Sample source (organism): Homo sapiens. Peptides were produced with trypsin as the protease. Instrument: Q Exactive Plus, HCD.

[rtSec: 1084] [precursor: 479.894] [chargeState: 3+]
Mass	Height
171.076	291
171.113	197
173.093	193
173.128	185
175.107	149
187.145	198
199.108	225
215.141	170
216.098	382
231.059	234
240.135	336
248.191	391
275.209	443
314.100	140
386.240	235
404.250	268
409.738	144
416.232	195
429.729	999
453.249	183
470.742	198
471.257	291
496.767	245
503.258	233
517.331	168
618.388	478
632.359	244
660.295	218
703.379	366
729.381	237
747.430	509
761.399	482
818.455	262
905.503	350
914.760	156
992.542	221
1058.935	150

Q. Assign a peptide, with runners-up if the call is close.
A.
#1 TNDDSSAETIEKK (99%)

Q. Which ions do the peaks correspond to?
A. 187.145: internal TI-28, 215.141: internal TI, 216.098: b_2, 231.059: internal DD, 275.209: y_2, 314.100: b_3-17, 386.240: y_3-18, 404.250: y_3, 409.738: y_7^2+, 453.249: y_8^2+, 496.767: y_9^2+, 517.331: y_4, 618.388: y_5, 660.295: y_12-17^2+, 747.430: y_6, 818.455: y_7, 905.503: y_8, 992.542: y_9